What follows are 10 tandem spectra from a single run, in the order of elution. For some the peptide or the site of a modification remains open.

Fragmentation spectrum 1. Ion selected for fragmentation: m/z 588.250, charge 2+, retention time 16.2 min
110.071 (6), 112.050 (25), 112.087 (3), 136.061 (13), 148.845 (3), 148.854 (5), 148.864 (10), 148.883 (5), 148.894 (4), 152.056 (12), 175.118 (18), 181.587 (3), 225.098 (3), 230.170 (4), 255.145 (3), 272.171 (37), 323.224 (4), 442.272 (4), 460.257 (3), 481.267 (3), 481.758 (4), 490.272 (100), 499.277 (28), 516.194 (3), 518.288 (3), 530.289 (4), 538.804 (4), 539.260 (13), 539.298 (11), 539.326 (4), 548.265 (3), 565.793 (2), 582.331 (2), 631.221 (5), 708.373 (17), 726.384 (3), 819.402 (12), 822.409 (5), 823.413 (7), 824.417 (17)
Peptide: [+304.2071]-HAS[+79.9663]GS[+79.9663]PR
Assignment confidence: more likely than not
Peaks accounted for:
* 110.071 = H immonium
* 112.087 = R-NH3 immonium
* 175.118 = y1
* 255.145 = y2-NH3
* 272.171 = y2
* 442.272 = b1
* 539.260 = prec-H3PO4(2+)
* 582.331 = b3-H3PO4

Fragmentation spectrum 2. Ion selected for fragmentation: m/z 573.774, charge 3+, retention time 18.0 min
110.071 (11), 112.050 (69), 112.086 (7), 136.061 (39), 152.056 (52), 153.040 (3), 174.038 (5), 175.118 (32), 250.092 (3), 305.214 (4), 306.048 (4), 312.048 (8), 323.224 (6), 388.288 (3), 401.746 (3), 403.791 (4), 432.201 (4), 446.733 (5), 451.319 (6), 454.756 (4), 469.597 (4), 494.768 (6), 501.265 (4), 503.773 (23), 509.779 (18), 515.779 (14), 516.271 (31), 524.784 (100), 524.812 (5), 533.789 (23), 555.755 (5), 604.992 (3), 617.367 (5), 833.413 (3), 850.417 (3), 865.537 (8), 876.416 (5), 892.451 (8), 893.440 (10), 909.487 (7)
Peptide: no peptide assigned

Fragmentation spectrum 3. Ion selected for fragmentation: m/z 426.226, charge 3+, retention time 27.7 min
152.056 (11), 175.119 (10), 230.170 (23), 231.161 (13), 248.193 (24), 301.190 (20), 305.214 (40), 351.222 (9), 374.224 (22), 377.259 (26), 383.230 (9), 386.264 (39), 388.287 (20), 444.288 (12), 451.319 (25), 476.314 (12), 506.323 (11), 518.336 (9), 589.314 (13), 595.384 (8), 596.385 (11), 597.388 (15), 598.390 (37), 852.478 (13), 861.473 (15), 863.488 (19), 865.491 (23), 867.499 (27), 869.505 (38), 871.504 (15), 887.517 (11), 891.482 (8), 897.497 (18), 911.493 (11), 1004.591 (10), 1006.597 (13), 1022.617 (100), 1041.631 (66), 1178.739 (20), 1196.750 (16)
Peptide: unassigned

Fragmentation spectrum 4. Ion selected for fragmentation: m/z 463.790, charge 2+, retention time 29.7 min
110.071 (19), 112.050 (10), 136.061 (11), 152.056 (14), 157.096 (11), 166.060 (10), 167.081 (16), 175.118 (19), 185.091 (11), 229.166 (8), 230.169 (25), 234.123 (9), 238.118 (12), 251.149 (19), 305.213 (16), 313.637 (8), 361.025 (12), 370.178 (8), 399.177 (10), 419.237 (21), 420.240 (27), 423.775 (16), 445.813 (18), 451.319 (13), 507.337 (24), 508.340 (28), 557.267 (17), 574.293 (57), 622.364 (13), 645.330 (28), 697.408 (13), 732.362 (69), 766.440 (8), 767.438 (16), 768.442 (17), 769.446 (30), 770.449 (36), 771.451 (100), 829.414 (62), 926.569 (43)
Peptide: unknown

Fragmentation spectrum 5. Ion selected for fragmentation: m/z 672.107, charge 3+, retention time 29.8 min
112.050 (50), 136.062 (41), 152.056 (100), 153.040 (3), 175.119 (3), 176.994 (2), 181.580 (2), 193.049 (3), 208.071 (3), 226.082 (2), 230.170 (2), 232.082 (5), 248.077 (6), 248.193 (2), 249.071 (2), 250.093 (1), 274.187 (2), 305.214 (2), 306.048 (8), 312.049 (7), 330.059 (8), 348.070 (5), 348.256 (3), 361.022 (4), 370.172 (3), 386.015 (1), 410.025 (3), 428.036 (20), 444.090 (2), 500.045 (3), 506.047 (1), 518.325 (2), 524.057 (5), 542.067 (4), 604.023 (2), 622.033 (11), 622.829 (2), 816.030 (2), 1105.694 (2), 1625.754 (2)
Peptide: unassigned

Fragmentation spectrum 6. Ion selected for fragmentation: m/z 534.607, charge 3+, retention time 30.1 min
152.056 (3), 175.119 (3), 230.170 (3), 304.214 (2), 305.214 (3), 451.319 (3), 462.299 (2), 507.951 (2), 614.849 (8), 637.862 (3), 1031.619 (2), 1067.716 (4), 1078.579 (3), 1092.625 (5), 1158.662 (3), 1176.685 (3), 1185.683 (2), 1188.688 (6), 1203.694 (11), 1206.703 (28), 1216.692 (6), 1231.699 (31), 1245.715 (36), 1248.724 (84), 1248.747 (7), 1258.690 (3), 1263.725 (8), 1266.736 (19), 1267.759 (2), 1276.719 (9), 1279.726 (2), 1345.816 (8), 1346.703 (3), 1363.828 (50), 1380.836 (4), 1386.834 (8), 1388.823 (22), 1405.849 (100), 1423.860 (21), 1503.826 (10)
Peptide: [+304.2071]-S[+79.9663]AS[+79.9663]REK[+304.2071]R
Assignment confidence: less likely
Peaks accounted for:
* 175.119 = y1
* 304.214 = y2(2+)
* 305.214 = intact tag

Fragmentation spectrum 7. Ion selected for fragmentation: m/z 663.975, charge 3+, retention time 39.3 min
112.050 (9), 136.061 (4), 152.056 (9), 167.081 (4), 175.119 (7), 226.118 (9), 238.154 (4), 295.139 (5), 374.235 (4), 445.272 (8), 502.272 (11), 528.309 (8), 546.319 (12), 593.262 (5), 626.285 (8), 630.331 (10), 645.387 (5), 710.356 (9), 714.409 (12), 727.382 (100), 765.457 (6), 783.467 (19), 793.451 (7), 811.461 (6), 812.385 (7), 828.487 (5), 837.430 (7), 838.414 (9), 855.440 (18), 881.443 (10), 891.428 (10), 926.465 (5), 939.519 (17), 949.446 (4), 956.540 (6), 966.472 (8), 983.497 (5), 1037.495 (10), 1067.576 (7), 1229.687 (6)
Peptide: [+304.2071]-S[+79.9663]ATVS[+79.9663]PQQPQAQQR
Assignment confidence: highly likely
PTMs: a TMTpro tag on the N-terminus, phosphorylation on S1 and phosphorylation on S5; Organism: Mus musculus; Order taken from the database: S1-P6, A11-Q13
Peaks accounted for:
* 175.119 = y1
* 226.118 = PQ internal
* 445.272 = b2-H3PO4
* 502.272 = y4
* 546.319 = b3-H3PO4
* 626.285 = b3-H2O
* 630.331 = y5
* 645.387 = b4-H3PO4
* 710.356 = y6-NH3
* 727.382 = y6
* 812.385 = b5-H3PO4
* 838.414 = y7-NH3
* 855.440 = y7
* 966.472 = y8-NH3
* 983.497 = y8
* 1037.495 = b7-H3PO4

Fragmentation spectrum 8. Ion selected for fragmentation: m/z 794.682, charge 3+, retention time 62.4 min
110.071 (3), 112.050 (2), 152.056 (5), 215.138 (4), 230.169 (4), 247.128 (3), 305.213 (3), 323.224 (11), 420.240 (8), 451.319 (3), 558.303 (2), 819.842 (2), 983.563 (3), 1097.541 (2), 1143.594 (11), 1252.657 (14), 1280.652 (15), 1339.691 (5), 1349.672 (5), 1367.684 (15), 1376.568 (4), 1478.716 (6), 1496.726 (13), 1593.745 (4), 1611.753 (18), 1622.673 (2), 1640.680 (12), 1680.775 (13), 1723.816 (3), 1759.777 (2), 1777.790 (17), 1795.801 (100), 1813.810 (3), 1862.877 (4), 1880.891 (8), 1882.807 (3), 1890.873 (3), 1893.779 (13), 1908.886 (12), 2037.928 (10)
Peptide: no peptide assigned

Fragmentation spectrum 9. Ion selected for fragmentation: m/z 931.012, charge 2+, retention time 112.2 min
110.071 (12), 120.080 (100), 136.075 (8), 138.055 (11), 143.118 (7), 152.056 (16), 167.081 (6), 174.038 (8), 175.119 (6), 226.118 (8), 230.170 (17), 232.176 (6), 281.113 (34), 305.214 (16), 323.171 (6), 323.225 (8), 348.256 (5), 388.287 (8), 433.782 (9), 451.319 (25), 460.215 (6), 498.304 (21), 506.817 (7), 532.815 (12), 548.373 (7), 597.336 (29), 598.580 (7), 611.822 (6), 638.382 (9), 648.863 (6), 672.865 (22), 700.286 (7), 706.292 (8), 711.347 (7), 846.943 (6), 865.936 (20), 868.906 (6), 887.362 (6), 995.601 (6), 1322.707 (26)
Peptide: unassigned

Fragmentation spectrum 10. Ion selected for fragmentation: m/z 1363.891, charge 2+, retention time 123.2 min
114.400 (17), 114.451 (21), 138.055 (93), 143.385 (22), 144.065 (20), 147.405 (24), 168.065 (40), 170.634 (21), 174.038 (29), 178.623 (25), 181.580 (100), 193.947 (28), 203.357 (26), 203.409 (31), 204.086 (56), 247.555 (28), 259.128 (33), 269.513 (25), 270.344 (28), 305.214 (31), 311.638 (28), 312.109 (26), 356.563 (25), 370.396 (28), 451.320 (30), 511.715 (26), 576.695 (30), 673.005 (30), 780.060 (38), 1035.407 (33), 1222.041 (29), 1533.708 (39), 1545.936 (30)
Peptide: unidentified

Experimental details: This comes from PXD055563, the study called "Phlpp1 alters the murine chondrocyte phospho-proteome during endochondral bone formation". Sample: Mus musculus. Protease used: trypsin. The experiment used Orbitrap Fusion Lumos as its mass spectrometer.